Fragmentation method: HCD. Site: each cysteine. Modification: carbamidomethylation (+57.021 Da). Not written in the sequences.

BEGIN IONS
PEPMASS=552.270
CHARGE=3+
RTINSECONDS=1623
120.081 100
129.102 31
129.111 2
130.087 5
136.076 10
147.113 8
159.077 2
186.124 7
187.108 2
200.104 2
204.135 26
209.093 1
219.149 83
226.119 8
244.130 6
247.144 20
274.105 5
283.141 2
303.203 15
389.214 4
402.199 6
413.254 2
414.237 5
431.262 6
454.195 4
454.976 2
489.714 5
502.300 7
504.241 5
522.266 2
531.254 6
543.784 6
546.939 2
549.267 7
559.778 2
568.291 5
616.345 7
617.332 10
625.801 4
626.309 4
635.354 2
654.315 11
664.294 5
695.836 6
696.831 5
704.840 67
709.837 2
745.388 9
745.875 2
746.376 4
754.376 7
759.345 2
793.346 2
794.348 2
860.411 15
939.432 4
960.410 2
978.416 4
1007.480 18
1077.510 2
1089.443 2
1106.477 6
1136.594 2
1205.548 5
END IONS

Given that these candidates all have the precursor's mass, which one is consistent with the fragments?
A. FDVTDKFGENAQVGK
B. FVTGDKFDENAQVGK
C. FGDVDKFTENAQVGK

(B)

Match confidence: 0.90
Fragment matches: 120.08 is imm(F), 129.10 is y1-H2O, 130.09 is y1-NH3, 147.11 is y1, 159.08 is internal-TG, 186.12 is y2-H2O, 187.11 is y2-NH3, 200.10 is internal-AQ, 204.14 is y2, 219.15 is a2, 244.13 is internal-DK, 247.14 is b2, 274.11 is internal-TGD, 303.20 is y3, 402.20 is internal-TGDK, 413.25 is y4-H2O, 414.24 is y4-NH3, 431.26 is y4, 502.30 is y5, 504.24 is y9(2+), 559.78 is y10-NH3(2+), 568.29 is y10(2+), 616.35 is y6, 625.80 is y11(2+), 654.32 is y12(2+), 695.84 is y13-H2O(2+), 704.84 is y13(2+), 745.39 is y7, 754.38 is y14(2+), 860.41 is y8, 1007.48 is y9